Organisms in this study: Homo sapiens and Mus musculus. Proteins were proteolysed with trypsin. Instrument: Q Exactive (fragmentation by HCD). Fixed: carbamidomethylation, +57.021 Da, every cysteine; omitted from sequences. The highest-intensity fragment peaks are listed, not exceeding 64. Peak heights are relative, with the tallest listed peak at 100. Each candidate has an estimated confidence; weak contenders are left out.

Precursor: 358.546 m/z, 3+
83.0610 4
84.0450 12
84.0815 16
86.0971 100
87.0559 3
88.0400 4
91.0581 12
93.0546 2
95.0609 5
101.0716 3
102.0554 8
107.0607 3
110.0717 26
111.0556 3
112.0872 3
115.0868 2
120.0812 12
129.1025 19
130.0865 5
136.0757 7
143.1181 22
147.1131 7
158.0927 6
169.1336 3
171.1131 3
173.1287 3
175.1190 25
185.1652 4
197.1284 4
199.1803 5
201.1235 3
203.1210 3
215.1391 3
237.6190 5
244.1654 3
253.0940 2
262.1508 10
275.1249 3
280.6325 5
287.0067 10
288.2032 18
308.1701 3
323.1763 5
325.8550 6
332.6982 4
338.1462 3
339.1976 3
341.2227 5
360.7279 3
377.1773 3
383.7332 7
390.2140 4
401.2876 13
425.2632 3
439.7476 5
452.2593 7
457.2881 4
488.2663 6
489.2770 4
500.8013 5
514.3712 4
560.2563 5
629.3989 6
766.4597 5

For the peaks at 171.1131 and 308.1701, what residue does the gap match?
A difference of 137.0570 is observed; it matches histidine (H), residue mass 137.0589.

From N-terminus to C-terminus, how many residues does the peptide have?
Residue count: 9.

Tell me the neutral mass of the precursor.
Result 1072.616 Da; calc: (m/z − 1.00728) × 3.

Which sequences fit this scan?
GLHHDLLLR - 0.99

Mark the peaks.
86.0971 = L/I immonium, 88.0400 = D immonium, 110.0717 = H immonium, 112.0872 = R-17 immonium, 143.1181 = a2, 158.0927 = y1-17, 171.1131 = b2, 175.1190 = y1, 253.0940 = internal HD, 275.1249 = internal HH, 280.6325 = b5^2+, 288.2032 = y2, 308.1701 = b3, 383.7332 = y6^2+, 401.2876 = y3, 452.2593 = y7^2+, 514.3712 = y4, 560.2563 = b5, 629.3989 = y5, 766.4597 = y6

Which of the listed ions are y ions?
y1, y2, y3, y4, y5, y6 and y7.

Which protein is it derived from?
Mitogen-activated protein kinase kinase kinase 12 (MAP3K12, Q12852, Homo sapiens), residues 596 to 604; number of other genes with the same peptide: 1.